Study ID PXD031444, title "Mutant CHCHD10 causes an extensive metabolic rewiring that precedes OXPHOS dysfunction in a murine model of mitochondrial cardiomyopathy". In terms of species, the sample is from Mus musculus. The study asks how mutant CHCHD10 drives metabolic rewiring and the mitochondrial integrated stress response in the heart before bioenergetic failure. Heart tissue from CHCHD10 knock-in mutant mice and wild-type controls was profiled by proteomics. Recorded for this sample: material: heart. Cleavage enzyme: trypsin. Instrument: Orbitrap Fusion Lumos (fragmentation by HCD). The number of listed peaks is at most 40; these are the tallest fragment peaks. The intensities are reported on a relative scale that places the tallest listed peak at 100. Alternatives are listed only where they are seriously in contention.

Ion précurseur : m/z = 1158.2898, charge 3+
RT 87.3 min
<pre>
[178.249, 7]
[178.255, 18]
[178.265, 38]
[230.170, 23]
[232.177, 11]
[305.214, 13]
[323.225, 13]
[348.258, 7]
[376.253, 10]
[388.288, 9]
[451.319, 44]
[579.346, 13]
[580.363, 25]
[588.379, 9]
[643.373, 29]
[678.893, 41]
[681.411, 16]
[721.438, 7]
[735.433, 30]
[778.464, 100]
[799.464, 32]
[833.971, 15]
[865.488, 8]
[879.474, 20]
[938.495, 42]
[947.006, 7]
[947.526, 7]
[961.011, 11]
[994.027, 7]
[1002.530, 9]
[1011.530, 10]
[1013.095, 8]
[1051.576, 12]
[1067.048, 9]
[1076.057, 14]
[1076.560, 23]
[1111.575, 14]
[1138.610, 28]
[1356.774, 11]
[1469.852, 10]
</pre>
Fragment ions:
y1 451.319
y2 580.363
y3 681.411
y4 778.464
y5 938.495
y6 1051.576
y7 1138.610
b1 376.253
b5^2 579.346
b6^2 643.373
b7 1356.774
b7^2 678.893
b8 1469.852
b8^2 735.433
b9^2 799.464
b10^2 879.474
b11^2 961.011
b12^2 1011.530
b13^2 1076.057
b14^2 1111.575
b12-H2O^2 1002.530
b13-H2O^2 1067.048
a1 348.258
cleaved tag 305.214
b13^2 iso1 1076.560
Best hit: (tmtpro)-AGK(tmtpro)YEQAIQC(cam)YTEAISLC(cam)PTEK(tmtpro)
Assignment confidence: 90%
Elemental formula: C134[13C]21H249N31[15N]6O47S2 | Calculated monoisotopic mass: 3471.8200 Da | Precursor mass error: +7.9 ppm | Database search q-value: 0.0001 | Residues whose order the peaks leave open: G2-E5